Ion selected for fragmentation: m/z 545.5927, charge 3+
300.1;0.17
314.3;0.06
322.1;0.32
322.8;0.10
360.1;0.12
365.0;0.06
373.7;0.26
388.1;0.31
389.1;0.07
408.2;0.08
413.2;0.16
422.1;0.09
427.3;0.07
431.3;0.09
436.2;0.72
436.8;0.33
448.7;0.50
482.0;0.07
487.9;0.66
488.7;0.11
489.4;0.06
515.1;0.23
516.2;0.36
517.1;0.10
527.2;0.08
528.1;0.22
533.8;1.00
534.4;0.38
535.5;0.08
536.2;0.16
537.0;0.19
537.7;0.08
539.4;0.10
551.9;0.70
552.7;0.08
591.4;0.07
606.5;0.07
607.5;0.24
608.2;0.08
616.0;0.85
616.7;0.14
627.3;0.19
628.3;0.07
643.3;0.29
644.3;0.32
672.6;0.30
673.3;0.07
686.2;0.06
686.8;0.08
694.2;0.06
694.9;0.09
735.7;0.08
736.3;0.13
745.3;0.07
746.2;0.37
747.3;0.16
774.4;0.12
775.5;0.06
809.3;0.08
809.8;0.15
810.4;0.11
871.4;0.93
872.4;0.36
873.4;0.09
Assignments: 627.3 is y5 | 314.3 is y5²⁺ | 774.4 is y6 | 871.4 is y7 | 436.2 is y7²⁺ | 487.9 is y8²⁺ | 551.9 is y9²⁺ | 616.0 is y10²⁺ | 672.6 is y11²⁺ | 448.7 is y11³⁺ | 431.3 is b7²⁺ | 427.3 is y7-H2O²⁺ | 643.3 is b5-H2O | 373.7 is b6-H2O²⁺ | 388.1 is y6²⁺ or b3-NH3 | 628.3 is y5 isotope | 775.5 is y6 isotope | 872.4 is y7 isotope
Ranking:
1. QYLQQCPFEDHVK [high]
Modified residues: none
Elemental formula: C73H107N19O22S
Theoretical neutral mass: 1633.7559 Da
Mass error: +0.2 ppm
Share of listed intensity explained: 47%
Cleavages seen: 7 of 12
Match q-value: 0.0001
Measured neutral mass: 1633.756 Da
Cleavage: one end was not made by the enzyme
Residues whose order the peaks leave open: Q1-Y2, E9-K13

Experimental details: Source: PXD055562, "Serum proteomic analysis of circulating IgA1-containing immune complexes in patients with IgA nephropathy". Sample organism: Homo sapiens. Peptides were produced with trypsin as the protease. Acquired on LTQ Orbitrap Velos. MS2 resolution: low (0.5 m/z tolerance).